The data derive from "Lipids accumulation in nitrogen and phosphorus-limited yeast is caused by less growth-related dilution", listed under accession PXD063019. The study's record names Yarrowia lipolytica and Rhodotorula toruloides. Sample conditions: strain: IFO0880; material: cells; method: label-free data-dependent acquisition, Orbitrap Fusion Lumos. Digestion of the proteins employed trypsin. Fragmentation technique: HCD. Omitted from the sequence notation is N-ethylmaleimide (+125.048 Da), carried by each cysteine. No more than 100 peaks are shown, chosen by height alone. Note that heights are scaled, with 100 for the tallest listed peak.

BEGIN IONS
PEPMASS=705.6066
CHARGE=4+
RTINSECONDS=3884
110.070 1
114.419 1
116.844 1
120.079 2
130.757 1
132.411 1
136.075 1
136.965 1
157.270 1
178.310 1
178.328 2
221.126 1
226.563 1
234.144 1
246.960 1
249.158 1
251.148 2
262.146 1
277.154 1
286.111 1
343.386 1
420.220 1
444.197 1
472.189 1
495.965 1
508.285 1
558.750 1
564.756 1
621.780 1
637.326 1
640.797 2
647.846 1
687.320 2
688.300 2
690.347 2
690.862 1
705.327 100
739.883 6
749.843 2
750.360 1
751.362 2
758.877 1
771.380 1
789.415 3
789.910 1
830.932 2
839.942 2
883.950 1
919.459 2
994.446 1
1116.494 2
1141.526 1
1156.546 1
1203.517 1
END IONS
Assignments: 262.146: y2 +SR, 508.285: y4 +FV, 637.326: y5 +E, 751.362: y6 +N, 994.446: y8 +DQ, 1141.526: y9 +F, 621.780: y10++ +T, 251.148: b2 +HL, 690.347: b13++, 739.883: b14++ +V, 789.415: b15++ +V, 839.942: b16++ +T, 1156.546: b21++, 771.380: b21+++, 830.932: b16-H2O++, 110.070: immonium H, 120.079: immonium F, 136.075: immonium Y, 789.910: b15++ iso1
Interpretation: HLSPPSSASRPYVVVTFDQNEFVSR 0.90
Matched intensity: 19%
Backbone bonds with an ion: 10 of 24
Precursor neutral mass: 2818.397 Da